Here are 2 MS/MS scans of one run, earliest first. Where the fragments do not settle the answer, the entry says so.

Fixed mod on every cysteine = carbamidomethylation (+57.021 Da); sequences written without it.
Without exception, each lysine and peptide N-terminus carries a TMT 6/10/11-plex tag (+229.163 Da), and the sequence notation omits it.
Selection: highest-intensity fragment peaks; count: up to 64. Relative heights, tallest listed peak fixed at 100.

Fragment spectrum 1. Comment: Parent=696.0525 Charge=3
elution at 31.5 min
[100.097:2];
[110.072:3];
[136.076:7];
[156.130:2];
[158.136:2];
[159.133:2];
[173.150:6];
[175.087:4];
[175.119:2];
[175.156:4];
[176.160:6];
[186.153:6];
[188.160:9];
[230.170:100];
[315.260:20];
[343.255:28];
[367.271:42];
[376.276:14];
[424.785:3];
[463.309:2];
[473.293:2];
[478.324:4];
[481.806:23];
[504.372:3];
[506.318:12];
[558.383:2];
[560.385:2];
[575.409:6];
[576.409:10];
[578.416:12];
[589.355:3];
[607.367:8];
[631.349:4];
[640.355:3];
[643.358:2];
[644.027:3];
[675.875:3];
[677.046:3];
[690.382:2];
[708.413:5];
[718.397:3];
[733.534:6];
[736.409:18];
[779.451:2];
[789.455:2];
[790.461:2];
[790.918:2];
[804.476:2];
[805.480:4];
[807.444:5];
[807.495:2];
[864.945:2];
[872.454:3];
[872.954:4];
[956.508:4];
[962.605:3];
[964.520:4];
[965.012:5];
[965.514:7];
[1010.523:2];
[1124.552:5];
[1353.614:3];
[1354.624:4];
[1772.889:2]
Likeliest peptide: LYTEAW[Oxidation]DNDKK, 75%
Peak annotations: 136.08 Y immonium, 230.17 cleaved tag, 315.26 a1, 343.26 b1, 367.27 y2(2+), 376.28 y1, 424.79 y3(2+), 473.29 y4-NH3(2+), 478.32 a2, 481.81 y4(2+), 506.32 b2, 589.36 b3-H2O, 607.37 b3, 631.35 y6-H2O(2+), 640.36 y6(2+), 675.88 y7(2+), 690.38 precursor-NH3(3+), 708.41 a4, 718.40 b4-H2O, 733.53 y2, 736.41 b4, 779.45 a5, 790.92 y9(2+), 807.44 b5, 872.45 y10(2+), 872.95 y10(2+) isotope, 962.61 y4, 1124.55 b7, 1353.61 b9, 1354.62 b9 isotope

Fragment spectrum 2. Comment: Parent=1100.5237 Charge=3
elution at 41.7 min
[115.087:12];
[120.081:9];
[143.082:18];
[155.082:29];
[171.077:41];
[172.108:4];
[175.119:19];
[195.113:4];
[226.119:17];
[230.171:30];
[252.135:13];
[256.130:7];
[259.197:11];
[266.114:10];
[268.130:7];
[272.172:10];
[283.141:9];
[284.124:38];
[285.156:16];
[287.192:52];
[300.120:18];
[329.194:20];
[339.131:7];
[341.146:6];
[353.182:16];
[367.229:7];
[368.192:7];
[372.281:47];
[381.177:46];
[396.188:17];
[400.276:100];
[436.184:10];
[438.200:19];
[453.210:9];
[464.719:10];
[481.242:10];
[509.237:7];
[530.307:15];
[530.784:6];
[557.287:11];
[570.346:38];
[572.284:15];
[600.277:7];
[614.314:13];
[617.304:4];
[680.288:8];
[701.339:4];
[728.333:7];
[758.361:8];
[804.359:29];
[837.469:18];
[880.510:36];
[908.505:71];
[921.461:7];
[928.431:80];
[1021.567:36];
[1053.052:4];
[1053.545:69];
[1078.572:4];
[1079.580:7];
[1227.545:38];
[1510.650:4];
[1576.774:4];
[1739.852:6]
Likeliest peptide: GLP[Oxidation]GPP[Oxidation]GAP[Oxidation]GPQGFQGPPGEP[Oxidation]GEP[Oxidation]GGSGPMGPR, 70%
Peak annotations: 120.08 F immonium, 143.08 int P[Oxidation]G-CO, 155.08 int GP, 171.08 int P[Oxidation]G, 175.12 y1, 195.11 int PP, 226.12 int PQ, 230.17 cleaved tag, 252.14 int GPP, 259.20 a1, 266.11 int PGE-H2O, 268.13 int P[Oxidation]GP, 272.17 y2, 283.14 int GPQ, 284.12 int PGE, 287.19 b1, 300.12 int GEP[Oxidation], 329.19 y3, 372.28 a2, 381.18 int P[Oxidation]GPP[Oxidation], 396.19 int P[Oxidation]GPQ, 400.28 b2, 438.20 int P[Oxidation]GPP[Oxidation]G, 453.21 int P[Oxidation]GPQG, 464.72 y10(2+), 509.24 int P[Oxidation]GPP[Oxidation]GA, 557.29 y5, 570.35 b4, 600.28 int P[Oxidation]GPQGF, 614.31 y6, 701.34 y7, 758.36 y8, 804.36 y17(2+), 837.47 b7, 880.51 a8, 908.51 b8, 928.43 y10, 1078.57 b10, 1227.55 y13, 1510.65 y16

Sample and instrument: The sample was taken from Mus musculus. Sample conditions: strain: C57BL/6 background; material: tibialis anterior muscle; health: mixed: healthy and Duchenne muscular dystrophy models; time: 80 weeks of age; multiplexed genotypes: wild type, mdx, mdx52 (3 mice each); fraction: IEF fraction 59. The proteins underwent trypsin digestion. Acquisition details: instrument Q Exactive, fragmentation HCD.